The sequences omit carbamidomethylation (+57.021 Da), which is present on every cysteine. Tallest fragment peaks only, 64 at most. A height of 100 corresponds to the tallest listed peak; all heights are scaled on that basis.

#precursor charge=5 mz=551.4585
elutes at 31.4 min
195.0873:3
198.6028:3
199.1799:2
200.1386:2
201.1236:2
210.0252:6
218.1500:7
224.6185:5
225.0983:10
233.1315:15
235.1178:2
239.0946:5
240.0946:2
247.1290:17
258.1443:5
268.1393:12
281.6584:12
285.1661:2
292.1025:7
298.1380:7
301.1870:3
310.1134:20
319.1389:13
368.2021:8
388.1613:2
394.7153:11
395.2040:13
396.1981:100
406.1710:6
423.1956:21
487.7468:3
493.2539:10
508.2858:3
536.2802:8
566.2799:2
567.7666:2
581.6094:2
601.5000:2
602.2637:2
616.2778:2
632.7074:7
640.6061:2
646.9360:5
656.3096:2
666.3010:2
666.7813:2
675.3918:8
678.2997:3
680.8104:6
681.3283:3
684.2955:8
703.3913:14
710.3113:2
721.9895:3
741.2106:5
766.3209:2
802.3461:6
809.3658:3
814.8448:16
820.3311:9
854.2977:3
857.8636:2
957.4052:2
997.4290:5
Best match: [Gln->pyro-Glu]-QRQPPLLGDHPAEYGGPHGGYHSHY (probable)
Chemical formula: C124H169N37O36
Precursor error: +1.1 ppm
Matched intensity: 62%
Taxon: Homo sapiens
Peak assignments:
319.14: y2
406.17: y3
820.33: y7
766.32: y14++
814.84: y15++
684.30: y19+++
721.99: y20+++
268.14: b2
396.20: b3
198.60: b3++
493.25: b4
247.13: b4++
703.39: b6
388.16: y3-H2O
368.20: a3
675.39: a6
195.09: internal HG
225.10: internal HS
235.12: internal HP
285.17: internal RQ
298.14: internal PAE
310.11: internal GDH
423.20: internal LGDH

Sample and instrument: Sample source (organism): Homo sapiens. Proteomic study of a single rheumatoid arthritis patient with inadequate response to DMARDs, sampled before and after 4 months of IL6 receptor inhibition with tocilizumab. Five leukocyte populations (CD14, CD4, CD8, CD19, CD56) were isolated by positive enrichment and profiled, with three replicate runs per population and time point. Recorded for this sample: clinical group: rheumatoid arthritis; material: CD4+ T cells; method: LC-MS/MS Q Exactive. The spectra were recorded with HCD fragmentation.